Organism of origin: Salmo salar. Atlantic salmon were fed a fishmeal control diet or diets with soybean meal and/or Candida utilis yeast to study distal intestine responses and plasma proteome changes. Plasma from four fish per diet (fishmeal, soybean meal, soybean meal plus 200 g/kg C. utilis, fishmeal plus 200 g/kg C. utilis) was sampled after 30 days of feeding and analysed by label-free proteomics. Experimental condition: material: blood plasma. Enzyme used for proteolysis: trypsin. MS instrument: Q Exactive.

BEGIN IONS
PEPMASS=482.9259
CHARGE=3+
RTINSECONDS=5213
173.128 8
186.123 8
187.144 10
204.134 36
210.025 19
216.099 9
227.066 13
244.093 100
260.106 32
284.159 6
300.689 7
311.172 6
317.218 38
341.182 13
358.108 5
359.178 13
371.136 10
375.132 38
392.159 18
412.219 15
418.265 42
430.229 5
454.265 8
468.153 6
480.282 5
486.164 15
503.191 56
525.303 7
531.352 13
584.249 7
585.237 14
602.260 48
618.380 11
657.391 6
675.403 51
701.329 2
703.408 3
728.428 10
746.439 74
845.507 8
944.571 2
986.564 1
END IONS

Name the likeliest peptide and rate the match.
1. DQMQVVAGSLTLGK, probability 99%

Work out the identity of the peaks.
244.093 b2, 746.439 y8, 503.191 b4, 675.403 y7, 602.260 b5, 418.265 y4, 317.218 y3, 375.132 b3, 204.134 y2, 260.106 internal QM, 486.164 b4-NH3, 585.237 b5-NH3, 531.352 y5, 227.066 b2-NH3, 618.380 y6, 728.428 y8-H2O, 216.099 a2, 186.123 y2-H2O, 845.507 y9, 584.249 b5-H2O, 300.689 y6-H2O++, 657.391 y7-H2O, 358.108 b3-NH3, 701.329 b6, 944.571 y10

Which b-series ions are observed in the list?
b2, b3, b4, b5 and b6.

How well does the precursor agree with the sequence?
Expected m/z 482.9255; deviation +0.7 ppm.

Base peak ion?
The identity of the m/z 244.093 peak is b2: the first 2 residues (DQ), charge 1+.